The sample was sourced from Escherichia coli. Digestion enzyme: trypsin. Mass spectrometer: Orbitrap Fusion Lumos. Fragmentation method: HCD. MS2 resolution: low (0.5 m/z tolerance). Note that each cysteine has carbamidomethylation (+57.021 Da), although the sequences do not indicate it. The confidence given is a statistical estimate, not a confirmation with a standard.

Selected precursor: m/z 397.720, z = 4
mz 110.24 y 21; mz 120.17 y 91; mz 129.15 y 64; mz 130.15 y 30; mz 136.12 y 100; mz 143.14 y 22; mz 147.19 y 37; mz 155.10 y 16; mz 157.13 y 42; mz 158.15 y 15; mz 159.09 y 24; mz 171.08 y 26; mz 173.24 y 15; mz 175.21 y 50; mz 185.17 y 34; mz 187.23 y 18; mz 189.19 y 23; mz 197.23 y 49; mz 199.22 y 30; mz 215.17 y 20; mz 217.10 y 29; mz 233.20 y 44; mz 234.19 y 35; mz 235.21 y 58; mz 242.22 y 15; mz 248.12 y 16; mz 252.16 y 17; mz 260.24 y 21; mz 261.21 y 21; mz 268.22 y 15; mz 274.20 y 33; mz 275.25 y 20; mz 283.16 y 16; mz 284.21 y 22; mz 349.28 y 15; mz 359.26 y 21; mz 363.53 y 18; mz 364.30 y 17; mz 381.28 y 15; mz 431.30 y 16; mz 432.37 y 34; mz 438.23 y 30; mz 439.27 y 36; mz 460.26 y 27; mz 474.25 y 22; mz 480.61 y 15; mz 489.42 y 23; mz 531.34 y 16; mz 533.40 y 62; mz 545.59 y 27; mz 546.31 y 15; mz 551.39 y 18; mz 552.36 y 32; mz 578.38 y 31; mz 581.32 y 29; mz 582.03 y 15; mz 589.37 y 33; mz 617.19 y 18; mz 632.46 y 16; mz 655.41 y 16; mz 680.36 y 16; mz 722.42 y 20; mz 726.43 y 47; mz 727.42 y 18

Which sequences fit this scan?
* ELLAALNHHETALR (99%)

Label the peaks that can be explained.
m/z 175.21: y_1
m/z 726.43: y_6
m/z 157.13: y_1-H2O
m/z 432.37: y_7^2
m/z 589.37: y_5
m/z 581.32: y_10^2
m/z 460.26: y_4
m/z 489.42: y_8^2
m/z 359.26: y_3
m/z 110.24: immonium H
m/z 215.17: a_2
m/z 617.19: y_11^2
m/z 363.53: b_7^2
m/z 727.42: y_6 M+1